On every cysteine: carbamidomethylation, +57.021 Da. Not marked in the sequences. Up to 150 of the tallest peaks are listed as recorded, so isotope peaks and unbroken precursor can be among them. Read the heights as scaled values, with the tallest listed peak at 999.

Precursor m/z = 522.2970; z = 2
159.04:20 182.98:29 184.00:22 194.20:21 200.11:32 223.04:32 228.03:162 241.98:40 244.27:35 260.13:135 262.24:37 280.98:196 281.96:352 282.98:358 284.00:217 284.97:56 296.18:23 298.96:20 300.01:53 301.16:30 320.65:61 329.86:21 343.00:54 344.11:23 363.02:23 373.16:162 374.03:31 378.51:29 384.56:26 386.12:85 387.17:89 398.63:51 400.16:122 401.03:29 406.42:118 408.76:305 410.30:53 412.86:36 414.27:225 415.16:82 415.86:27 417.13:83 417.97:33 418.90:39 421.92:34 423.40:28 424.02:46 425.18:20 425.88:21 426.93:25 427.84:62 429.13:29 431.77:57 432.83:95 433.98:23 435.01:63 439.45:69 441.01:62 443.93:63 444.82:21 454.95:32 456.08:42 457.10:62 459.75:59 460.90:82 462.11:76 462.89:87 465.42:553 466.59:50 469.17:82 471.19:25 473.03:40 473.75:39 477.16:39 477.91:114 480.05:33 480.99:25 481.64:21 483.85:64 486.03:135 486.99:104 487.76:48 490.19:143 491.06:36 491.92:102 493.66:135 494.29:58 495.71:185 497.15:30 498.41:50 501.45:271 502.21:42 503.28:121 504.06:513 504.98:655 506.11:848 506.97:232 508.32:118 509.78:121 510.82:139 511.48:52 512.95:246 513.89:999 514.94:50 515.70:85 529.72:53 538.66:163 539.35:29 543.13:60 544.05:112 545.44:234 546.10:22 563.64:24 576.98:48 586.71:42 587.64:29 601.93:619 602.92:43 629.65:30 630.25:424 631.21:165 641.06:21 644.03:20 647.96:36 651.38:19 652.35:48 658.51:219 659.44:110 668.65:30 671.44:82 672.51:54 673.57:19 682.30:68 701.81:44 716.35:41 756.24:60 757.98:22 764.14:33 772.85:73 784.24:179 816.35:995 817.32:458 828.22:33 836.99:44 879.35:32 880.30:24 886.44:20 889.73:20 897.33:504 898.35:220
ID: GGIWEQLLK (confidence 0.99)
Modifications: none; Monoisotopic mass: 1042.5811 Da; Matched intensity: 29%; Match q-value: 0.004; Observed mass: 1042.579 Da
Fragment matches:
- 159.04: immonium W
- 200.11: a3
- 228.03: b3
- 260.13: y2
- 373.16: y3
- 374.03: y3 isotope
- 408.76: y6++
- 414.27: b4
- 415.16: b4 isotope
- 465.42: y7++
- 493.66: y8++
- 543.13: b5
- 630.25: y5
- 631.21: y5 isotope
- 784.24: b7
- 816.35: y6
- 817.32: y6 isotope
- 879.35: b8-H2O
- 897.33: b8
- 898.35: b8 isotope

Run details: The sample was obtained from Pieris rapae rapae. Sample conditions: health: wild-caught adult male. Proteins were proteolysed with trypsin. The fragmentation method was CID, and the measurements were made on Orbitrap Fusion Lumos. Fragments were measured at unit resolution, so match them within 0.5 m/z.